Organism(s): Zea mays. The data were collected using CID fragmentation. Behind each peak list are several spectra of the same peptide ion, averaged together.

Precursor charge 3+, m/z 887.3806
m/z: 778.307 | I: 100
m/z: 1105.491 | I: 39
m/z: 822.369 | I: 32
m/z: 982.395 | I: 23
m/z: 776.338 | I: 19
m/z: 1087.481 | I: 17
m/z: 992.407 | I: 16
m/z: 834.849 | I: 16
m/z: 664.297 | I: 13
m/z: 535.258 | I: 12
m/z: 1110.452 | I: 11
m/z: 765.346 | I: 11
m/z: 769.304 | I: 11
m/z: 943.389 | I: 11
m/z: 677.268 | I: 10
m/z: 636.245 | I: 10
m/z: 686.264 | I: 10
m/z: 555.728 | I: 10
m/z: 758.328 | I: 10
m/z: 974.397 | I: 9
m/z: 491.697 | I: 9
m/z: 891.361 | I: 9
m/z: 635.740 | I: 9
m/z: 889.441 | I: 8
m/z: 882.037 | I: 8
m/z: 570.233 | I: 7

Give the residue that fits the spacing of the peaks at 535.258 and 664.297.
Between the peaks lies a gap of 129.039, matching glutamate (E), for which the residue mass is 129.043.

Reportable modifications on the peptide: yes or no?
Yes, the peptide bears carbamidomethylation on C14, carbamidomethylation on C17 and carbamidomethylation on C21.

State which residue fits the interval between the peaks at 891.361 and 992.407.
The observed gap, 101.046, agrees with the residue mass of threonine (T), 101.048.

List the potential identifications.
YSAPEEVDTLPSTC(cam)GAC(cam)GTEC(cam)VTR (prob. 0.99)

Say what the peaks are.
535.26 [y4] | 664.30 [y5 +E] | 765.35 [y6 +T] | 822.37 [y7 +G] | 982.40 [y8 +C(cam)] | 491.70 [y8++] | 1110.45 [y10 +GA] | 555.73 [y10++] | 635.74 [y11++ +C(cam)] | 686.26 [y12++ +T] | 778.31 [y14++ +PS] | 834.85 [y15++ +L] | 677.27 [b6] | 776.34 [b7 +V] | 891.36 [b8 +D] | 992.41 [b9 +T] | 1105.49 [b10 +L] | 769.30 [y14-H2O++] | 758.33 [b7-H2O] | 974.40 [b9-H2O] | 1087.48 [b10-H2O] | 570.23 [int PEEVD] | 636.25 [y11++ isotope]

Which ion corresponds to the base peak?
The signal at m/z 778.307 corresponds to y14++, namely the last 14 residues (PSTCGACGTECVTR), charge 2+.

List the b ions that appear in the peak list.
b6, b7, b8, b9 and b10.

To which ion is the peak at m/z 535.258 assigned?
m/z 535.258 is y4: the last 4 residues (CVTR), charge 1+.

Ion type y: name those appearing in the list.
y4, y5, y6, y7, y8, y10, y11, y12, y14 and y15.